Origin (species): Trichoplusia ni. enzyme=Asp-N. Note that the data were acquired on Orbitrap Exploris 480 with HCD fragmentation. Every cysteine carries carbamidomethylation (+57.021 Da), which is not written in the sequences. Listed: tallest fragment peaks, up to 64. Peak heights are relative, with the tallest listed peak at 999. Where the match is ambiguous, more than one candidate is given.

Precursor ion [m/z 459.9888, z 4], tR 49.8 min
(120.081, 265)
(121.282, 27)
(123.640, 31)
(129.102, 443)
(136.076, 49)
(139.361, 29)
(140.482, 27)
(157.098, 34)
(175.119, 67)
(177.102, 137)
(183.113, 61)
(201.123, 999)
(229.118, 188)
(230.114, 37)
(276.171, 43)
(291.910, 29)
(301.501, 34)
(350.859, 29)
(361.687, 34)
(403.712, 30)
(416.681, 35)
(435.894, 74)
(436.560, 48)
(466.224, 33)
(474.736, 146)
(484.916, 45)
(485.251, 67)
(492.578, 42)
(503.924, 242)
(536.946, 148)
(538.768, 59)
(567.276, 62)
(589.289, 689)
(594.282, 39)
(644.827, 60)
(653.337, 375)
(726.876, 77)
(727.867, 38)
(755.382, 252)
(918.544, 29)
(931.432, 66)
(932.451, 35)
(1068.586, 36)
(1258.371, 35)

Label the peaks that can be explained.
y1 +R 175.119, y5(2+) 361.687, y7(2+) +PE 474.736, y8(2+) +Q 538.768, y9(2+) +T 589.289, y10(2+) +K 653.337, y10(3+) 435.894, y11(2+) +F 726.876, y11(3+) 484.916, y12(2+) +G 755.382, y12(3+) 503.924, y13(3+) +V 536.946, b2 +DL 229.118, y7-NH3 931.432, y7-NH3(2+) 466.224, y10-NH3(2+) 644.827, b9-NH3(2+) 485.251, a2 201.123, int VG-CO 129.102, int VG 157.098, int TQ 230.114, int FK 276.171, imm. F 120.081, imm. Y 136.076

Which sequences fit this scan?
* DLVGFKTQPERNNYR, probability 99%

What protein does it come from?
non-specific serine/threonine protein kinase (LOC113495656, A0A7E5VPP5), residues 37 to 51.

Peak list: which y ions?
y1, y5, y7, y8, y9, y10, y11, y12 and y13.